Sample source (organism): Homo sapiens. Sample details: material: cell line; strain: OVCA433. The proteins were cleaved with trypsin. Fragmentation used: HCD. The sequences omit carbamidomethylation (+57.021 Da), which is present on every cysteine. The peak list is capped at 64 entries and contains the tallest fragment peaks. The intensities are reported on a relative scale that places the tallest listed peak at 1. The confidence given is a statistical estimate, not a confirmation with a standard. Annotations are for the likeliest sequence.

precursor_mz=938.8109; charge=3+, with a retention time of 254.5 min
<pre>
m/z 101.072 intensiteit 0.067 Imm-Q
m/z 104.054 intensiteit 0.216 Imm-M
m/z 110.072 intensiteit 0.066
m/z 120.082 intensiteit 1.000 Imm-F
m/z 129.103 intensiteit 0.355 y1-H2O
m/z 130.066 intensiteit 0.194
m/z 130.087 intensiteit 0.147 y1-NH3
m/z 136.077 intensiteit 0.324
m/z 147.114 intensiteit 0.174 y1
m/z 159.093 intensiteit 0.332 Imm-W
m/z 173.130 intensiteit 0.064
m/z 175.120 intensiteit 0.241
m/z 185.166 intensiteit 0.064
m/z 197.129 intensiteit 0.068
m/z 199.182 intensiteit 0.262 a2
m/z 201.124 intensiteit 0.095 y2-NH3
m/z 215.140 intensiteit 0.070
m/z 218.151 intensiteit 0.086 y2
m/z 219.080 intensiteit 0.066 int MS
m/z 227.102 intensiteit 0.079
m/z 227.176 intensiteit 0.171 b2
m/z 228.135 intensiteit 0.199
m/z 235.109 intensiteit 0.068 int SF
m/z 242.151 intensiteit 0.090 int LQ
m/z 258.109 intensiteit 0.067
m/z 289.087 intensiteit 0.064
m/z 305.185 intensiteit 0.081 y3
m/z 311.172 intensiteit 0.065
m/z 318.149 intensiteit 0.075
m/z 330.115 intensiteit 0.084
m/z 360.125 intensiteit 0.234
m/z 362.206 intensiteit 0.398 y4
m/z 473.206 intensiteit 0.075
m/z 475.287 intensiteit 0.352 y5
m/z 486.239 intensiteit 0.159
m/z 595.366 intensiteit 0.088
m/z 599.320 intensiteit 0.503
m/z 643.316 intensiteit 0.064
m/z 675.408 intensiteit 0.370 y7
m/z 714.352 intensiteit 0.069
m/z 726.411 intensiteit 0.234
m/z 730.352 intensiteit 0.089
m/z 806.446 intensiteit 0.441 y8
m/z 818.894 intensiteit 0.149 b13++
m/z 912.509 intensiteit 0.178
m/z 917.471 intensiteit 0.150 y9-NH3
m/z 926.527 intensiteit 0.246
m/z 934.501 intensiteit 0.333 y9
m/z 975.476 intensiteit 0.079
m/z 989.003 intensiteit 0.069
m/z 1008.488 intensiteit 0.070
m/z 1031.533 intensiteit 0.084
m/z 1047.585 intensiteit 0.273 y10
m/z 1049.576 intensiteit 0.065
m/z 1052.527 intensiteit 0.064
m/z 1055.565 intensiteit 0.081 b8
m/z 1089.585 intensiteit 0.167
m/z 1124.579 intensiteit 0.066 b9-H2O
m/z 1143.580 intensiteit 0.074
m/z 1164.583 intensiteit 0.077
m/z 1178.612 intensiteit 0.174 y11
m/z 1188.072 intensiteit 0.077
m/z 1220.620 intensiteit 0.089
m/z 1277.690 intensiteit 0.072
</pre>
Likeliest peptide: LLWKDNWVSFMDTMLQMSILGSAK
Assignment confidence: high
Formula: C128H200N30O35S3 | Monoisotopic mass: 2813.3955 Da | Error: +5.5 ppm | Matched intensity: 56% | Backbone bonds with an ion: 12 of 23 | Protein: Fatty acid synthase (FASN, P49327) | Protein positions: 1020-1043 | Measured neutral mass: 2813.411 Da